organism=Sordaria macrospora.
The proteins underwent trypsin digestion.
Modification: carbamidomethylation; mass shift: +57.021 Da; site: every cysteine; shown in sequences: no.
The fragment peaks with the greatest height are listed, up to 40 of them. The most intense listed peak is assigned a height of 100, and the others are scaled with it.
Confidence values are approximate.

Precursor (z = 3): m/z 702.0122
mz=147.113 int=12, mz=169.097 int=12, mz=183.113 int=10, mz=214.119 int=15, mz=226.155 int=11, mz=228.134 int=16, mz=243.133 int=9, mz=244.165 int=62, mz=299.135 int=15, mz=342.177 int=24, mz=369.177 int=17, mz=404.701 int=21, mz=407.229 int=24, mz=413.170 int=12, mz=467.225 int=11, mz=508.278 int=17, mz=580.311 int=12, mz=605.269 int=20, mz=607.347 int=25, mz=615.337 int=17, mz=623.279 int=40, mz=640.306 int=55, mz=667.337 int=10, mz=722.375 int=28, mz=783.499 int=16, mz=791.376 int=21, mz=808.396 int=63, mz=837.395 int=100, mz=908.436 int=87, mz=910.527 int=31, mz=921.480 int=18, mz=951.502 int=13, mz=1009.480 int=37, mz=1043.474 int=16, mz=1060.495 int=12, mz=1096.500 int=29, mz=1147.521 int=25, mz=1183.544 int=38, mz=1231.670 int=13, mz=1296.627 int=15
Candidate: AGVNPSNPALSSTAN(+0.98)DVTYPK
Match probability: 99%
Alternatives: none close
Formula: C90H142N24O34
Monoisotopic mass: 2103.0120 Da
Mass error: +1.3 ppm
Explained intensity: 74%
Bond coverage: 14 of 20
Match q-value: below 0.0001
Organism: Sordaria macrospora
Measured neutral mass: 2103.015 Da
Residues whose order the peaks leave open: A1-V3, P5-N7, P8-A9
Identified fragments:
147.113  y1+
169.097  PA internal
214.119  VN internal
226.155  y2-H2O+
228.134  b3+
244.165  y2+
299.135  NPS internal
342.177  b4+
407.229  y3+
467.225  PSNPA internal
508.278  y4+
580.311  PSNPAL internal
607.347  y5+
623.279  b7-NH3+
640.306  b7+
722.375  y6+
791.376  b9-NH3+
808.396  b9+
837.395  y7+
908.436  y8+
921.480  b10+
1009.480  y9+
1183.544  y11+
1296.627  y12+